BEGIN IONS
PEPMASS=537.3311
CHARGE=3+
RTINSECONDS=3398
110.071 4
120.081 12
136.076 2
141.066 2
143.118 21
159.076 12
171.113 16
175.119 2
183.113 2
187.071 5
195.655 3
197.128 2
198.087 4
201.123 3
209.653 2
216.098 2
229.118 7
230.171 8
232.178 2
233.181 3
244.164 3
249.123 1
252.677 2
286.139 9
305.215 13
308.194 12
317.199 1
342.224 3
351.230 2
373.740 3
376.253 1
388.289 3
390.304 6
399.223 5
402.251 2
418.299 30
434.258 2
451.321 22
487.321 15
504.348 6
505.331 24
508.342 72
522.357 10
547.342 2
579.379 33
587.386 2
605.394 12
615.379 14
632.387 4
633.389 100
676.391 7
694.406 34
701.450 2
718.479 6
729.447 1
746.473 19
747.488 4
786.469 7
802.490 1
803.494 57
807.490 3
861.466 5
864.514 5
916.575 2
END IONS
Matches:
1) [TMTpro]-LSQLGLDAGK[TMTpro] (confidence 99%)
Molecular formula: C59[13C]14H126N14[15N]4O21; Calculated monoisotopic mass: 1608.9696 Da; Protein's organism: Homo sapiens; Residues whose order the peaks leave open: none
Interpreted peaks: b3 633.389; y2 508.342; b5 803.494; y4 694.406; y3 579.379; b1 418.299; b2 505.331; y1 451.321; LG-CO internal 143.118; b4 746.473; LG internal 171.113; b2-H2O 487.321; b3-H2O 615.379; tag ion 305.215; DA-CO internal 159.076; a3 605.394; GLD internal 286.139; y4-H2O 676.391; b5-NH3 786.469; LD internal 229.118; a4 718.479; a1 390.304; LGLD internal 399.223; DA internal 187.071; y6 864.514; SQ-H2O internal 198.087; y5 807.490; LD-CO internal 201.123; SQ internal 216.098; b6 916.575; b4-NH3 729.447

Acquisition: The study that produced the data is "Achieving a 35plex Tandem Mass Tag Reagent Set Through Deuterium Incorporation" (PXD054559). The origin of the sample is Homo sapiens. Cell lysis in 8 M urea/EPPS, reduction (TCEP), alkylation (iodoacetamide), chloroform-methanol precipitation, Lys-C/trypsin digestion, TMTpro/TMTproD labelling with bridge channel, pooling, Sep-Pak desalting; Orbitrap Exploris 480 / Eclipse LC-MS/MS. Proteins were proteolysed with trypsin. Fragmentation was carried out by HCD.